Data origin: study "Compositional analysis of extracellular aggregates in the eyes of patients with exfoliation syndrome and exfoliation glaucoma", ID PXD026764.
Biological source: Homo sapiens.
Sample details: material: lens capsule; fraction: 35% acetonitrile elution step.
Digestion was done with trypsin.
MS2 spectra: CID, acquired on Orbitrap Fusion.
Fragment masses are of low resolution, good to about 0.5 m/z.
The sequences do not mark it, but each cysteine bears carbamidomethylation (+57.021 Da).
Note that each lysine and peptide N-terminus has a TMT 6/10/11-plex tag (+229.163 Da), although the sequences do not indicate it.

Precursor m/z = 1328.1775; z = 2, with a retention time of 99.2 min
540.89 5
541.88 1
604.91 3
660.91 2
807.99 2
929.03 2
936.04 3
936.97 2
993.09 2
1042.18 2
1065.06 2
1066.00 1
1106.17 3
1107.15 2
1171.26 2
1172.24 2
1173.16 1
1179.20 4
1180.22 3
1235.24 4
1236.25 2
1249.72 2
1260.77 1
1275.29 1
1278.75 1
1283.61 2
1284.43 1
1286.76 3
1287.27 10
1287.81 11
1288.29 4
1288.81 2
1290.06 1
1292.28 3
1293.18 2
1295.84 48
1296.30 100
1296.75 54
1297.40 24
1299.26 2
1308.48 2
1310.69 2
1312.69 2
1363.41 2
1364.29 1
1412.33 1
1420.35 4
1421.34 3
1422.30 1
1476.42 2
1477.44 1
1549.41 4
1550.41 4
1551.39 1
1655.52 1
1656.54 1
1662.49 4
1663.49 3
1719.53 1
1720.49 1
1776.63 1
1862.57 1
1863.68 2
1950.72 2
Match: M(ox)LN(deam)TSSLLEQLNEQFNWVSR, about even
Precursor neutral mass: 2654.340 Da
Fragment ions: y7 936.04, y9 +NE 1179.20, y10 +L 1292.28, y11 +Q 1420.35, y12 +E 1549.41, y13 +L 1662.49, b3 +M(ox)LN(deam) 604.91, b8 1106.17, b9 +E 1235.24, b10 +Q 1363.41, b11 +L 1476.42, b13 +NE 1719.53, y7 M+1 936.97, b8 M+1 1107.15, y9 M+1 1180.22, b9 M+1 1236.25, y10 M+1 1293.18, b10 M+1 1364.29, y11 M+1 1421.34, b11 M+1 1477.44, y12 M+1 1550.41, y13 M+1 1663.49, b13 M+1 1720.49